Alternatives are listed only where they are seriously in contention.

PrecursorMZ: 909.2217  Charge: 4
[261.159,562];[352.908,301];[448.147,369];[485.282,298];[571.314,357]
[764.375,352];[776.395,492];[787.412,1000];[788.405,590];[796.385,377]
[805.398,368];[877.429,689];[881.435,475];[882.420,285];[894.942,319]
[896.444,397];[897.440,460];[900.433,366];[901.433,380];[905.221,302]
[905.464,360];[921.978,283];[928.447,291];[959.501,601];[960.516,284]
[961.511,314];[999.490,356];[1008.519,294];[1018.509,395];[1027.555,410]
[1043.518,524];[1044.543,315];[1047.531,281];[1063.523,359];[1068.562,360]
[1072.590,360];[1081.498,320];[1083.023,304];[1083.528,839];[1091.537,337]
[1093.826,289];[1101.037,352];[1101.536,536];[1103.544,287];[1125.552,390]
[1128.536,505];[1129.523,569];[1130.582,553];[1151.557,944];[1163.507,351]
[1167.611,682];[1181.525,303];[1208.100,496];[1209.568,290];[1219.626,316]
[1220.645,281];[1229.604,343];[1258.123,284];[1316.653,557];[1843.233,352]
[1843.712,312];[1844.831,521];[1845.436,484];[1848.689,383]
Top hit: LFDEKYKPVVLTDDQVDQALWEEQVLQKEK, toss-up, 60%
Matched peaks: {"921.978": "y15^2", "1043.518": "y17^2", "1101.037": "y18^2", "1151.557": "y19^2", "1208.100": "y20^2", "261.159": "b2", "796.385": "b6", "1101.536": "y18^2 13C"}

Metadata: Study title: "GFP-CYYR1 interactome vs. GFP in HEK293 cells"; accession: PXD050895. Material from Homo sapiens was analysed. Experimental condition: strain: HEK293; material: cell lysate; extract: GFP-Trap affinity pull-down. The proteins were cleaved with trypsin. Data were collected with HCD fragmentation on Q Exactive HF-X.